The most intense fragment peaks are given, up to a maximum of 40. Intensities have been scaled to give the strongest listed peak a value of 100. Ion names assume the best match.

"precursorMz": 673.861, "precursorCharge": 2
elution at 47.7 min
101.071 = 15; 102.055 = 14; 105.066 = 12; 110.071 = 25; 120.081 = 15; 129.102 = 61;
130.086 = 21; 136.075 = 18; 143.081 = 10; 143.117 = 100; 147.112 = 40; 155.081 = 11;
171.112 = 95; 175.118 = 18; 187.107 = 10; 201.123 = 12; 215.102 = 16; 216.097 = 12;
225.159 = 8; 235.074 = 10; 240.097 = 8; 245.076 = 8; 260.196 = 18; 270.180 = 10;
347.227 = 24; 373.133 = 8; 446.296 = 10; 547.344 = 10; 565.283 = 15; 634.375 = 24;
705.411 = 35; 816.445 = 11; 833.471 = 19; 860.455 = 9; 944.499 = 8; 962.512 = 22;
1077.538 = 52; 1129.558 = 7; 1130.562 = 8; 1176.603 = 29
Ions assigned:
143.117: a2
171.112: b2
129.102: y1-H2O
1077.538: y10
147.112: y1
705.411: y7
1176.603: y11
347.227: y3
634.375: y6
962.512: y9
130.086: y1-NH3
833.471: y8
260.196: y2
215.102: internal VD
101.071: Q immonium
102.055: E immonium
201.123: internal TV
816.445: y8-NH3
547.344: y5
270.180: b3
187.107: internal VS
446.296: y4
245.076: internal DE
373.133: internal DEQ
944.499: y9-H2O
Best candidate: AVVDEQASTVSLK
Estimated confidence: 99%
Alternatives: none in contention
Mods: none
Elemental formula: C57H99N15O22
Theoretical neutral mass: 1345.7089 Da
Explained intensity: 78%
Organism: Sparus aurata
Neutral mass: 1345.707 Da

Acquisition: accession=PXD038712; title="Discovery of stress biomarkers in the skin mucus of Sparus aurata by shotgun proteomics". The analysed material came from Sparus aurata. Digest: trypsin. MS instrument: Q Exactive.